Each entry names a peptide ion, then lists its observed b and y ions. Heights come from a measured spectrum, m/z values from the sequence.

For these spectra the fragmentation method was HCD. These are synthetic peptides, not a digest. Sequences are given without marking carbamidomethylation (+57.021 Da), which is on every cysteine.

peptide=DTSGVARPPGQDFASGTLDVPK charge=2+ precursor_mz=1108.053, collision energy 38
147.11,0.26 = y1;
217.08,0.05 = b2;
244.17,1.00 = y2;
343.23,0.08 = y3;
361.14,0.11 = b4;
458.26,0.04 = y4;
460.20,0.05 = b5;
531.24,0.03 = b6;
664.82,0.03 = b13^2;
687.34,0.35 = b7;
700.33,0.04 = b14^2;
743.85,0.03 = b15^2;
784.39,0.05 = b8;
822.88,0.03 = b17^2;
1066.53,0.10 = b11;
1181.55,0.35 = b12;
1328.62,0.05 = b13;
1399.66,0.09 = b14;
1486.69,0.04 = b15;
1757.85,0.04 = b18;
1872.87,0.27 = b19

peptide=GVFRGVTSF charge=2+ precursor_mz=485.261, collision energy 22
157.10,0.14 = b2;
166.09,0.99 = y1;
253.12,0.84 = y2;
354.17,0.21 = y3;
359.21,0.04 = b7^2;
402.72,0.11 = b8^2;
407.22,0.07 = y7^2;
460.27,0.08 = b4;
616.36,0.55 = b6;
666.36,0.05 = y6;
717.40,0.92 = b7;
804.44,1.00 = b8;
813.43,0.50 = y7

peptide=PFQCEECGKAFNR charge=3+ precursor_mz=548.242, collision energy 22
175.12,0.04 = y1;
245.13,0.33 = b2;
289.16,0.01 = y2;
346.70,0.02 = y6^2;
373.19,0.14 = b3;
426.71,0.12 = y7^2;
436.23,0.05 = y3;
491.23,0.10 = y8^2;
507.27,0.14 = y4;
555.75,0.09 = y9^2;
604.25,0.04 = b10^2;
635.77,0.43 = y10^2;
662.26,0.03 = b5;
699.80,1.00 = y11^2;
773.33,0.56 = y12^2;
791.30,0.05 = b6;
852.41,0.02 = y7;
1008.35,0.02 = b8